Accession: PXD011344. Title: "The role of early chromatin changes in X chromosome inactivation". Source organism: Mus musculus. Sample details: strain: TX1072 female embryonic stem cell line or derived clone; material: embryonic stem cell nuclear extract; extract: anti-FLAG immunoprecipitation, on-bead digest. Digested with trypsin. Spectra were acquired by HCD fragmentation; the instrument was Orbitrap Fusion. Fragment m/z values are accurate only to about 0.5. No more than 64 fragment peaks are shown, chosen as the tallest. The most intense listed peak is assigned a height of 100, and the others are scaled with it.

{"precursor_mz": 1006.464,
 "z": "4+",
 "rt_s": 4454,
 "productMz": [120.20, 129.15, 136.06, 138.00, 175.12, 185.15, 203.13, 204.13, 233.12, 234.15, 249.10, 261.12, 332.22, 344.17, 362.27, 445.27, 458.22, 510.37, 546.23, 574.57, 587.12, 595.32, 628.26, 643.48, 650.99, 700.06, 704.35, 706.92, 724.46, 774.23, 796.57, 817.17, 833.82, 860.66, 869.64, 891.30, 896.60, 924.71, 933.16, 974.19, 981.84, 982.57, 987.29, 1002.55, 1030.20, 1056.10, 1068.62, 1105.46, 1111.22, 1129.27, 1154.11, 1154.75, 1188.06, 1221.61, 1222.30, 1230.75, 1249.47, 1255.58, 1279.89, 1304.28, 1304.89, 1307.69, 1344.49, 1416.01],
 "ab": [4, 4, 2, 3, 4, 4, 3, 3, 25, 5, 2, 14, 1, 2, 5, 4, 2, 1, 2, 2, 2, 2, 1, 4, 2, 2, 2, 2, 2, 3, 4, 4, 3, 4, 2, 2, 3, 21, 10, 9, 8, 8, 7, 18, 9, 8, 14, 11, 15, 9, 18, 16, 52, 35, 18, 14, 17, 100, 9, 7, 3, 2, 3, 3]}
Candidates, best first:
  LFTTTEQDEQGSKVSDFFDQSSFLHNEMEWQRR (prob. 99%)
Modified residues: none | Molecular formula: C175H256N48O60S | Matched intensity: 36% | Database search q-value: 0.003 | Species: Mus musculus | Order not fixed by the main ion series: L1-F2, E9-Q10, G11-K13, V14-D16, S22-L24, H25-R32
Peak annotations:
* 1221.61 = y30+++
* 233.12 = a2
* 924.71 = y14++
* 1154.11 = y28+++
* 1111.22 = y27+++
* 261.12 = b2
* 1068.62 = y26+++
* 1030.20 = y25+++
* 1129.27 = y17++
* 1279.89 = y20++
* 981.84 = y15++
* 362.27 = b3
* 175.12 = y1
* 860.66 = y13++
* 817.17 = y12++
* 120.20 = immonium F
* 643.48 = y9++
* 445.27 = b4-H2O
* 1416.01 = y23++
* 344.17 = b3-H2O